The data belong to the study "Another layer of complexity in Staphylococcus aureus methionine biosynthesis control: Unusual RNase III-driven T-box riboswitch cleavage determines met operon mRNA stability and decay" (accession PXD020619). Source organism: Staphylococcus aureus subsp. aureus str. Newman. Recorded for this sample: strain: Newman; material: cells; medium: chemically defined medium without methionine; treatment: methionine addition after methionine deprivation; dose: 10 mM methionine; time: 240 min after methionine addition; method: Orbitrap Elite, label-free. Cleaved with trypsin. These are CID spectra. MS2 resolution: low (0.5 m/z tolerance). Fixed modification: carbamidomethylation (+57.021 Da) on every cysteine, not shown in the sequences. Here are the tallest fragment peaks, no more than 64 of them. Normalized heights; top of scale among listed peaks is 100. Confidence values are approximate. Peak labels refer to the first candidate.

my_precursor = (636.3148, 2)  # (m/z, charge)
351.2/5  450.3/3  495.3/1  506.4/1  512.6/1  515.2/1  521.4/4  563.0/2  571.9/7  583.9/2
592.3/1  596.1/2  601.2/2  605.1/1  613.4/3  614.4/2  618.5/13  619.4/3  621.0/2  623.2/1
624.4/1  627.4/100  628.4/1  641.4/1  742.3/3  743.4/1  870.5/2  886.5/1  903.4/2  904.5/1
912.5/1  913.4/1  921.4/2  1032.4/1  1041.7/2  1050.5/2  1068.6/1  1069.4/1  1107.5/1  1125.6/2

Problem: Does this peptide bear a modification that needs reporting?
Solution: No, nothing to report.

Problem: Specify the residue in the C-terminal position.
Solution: Lysine (K)

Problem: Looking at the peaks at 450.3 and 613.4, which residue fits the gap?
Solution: The distance between the peaks is 163.1, which fits the residue mass of tyrosine (Y), 163.1.

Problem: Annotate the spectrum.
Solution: 351.2 y3; 450.3 y4; 521.4 y9++; 571.9 y10++; 613.4 y5; 627.4 p-H2O++; 742.3 y6; 743.4 y6 M+1; 870.5 y7; 903.4 b8-H2O; 921.4 b8

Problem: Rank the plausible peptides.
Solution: ETGNKEYVFGK, confident

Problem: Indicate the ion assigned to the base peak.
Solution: The peak at m/z 627.4 is p-H2O++: the whole peptide after loss of water.

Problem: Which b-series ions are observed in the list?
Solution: b8.

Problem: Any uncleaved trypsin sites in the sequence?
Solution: Cleavage was missed after K5, for a total of 1.